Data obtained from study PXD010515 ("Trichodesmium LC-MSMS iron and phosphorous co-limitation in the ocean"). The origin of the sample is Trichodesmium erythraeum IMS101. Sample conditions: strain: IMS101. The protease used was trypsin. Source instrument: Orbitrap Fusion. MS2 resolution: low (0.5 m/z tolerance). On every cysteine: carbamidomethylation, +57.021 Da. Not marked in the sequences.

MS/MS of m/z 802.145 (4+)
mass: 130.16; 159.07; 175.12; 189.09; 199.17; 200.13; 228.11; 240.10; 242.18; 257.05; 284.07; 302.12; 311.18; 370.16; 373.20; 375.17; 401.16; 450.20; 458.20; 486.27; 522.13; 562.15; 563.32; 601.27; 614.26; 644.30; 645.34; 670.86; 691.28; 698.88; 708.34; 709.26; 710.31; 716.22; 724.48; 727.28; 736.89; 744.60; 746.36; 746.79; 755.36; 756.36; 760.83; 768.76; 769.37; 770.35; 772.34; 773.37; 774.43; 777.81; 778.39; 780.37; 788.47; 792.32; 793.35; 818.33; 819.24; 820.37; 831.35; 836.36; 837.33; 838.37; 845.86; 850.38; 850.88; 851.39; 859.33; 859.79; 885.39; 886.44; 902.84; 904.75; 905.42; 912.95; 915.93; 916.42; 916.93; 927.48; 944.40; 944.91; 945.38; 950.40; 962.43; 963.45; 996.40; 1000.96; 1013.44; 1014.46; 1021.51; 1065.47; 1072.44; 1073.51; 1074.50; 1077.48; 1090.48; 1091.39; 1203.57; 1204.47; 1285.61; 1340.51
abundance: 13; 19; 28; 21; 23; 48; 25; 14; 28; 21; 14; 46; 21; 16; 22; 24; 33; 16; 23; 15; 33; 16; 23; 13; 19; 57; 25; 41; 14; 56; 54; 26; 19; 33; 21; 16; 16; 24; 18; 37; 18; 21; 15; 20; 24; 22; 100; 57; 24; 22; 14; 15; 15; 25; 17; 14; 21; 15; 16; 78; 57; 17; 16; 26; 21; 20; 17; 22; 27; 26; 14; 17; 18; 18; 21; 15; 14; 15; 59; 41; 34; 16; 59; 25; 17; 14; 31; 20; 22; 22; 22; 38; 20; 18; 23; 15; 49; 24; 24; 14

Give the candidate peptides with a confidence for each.
NLTYGQIM[+15.9949]HEHLTYLGLQQIQWM[+15.9949]AER - 99%

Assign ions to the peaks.
imm W (159.07), y1 (175.12), a2 (200.13), b2 (228.11), b3-18 (311.18), y3 (375.17), y4 (522.13), b11^2+ (670.86), y5-17 (691.28), y5 (708.34), y5 M+1 (709.26), b13^2+ (777.81), y6-18 (818.33), y6 (836.36), b14^2+ (859.33), b15^2+ (915.93), b16^2+ (944.40), b17^2+ (1000.96), y8 (1077.48), b10 (1203.57), b10 M+1 (1204.47)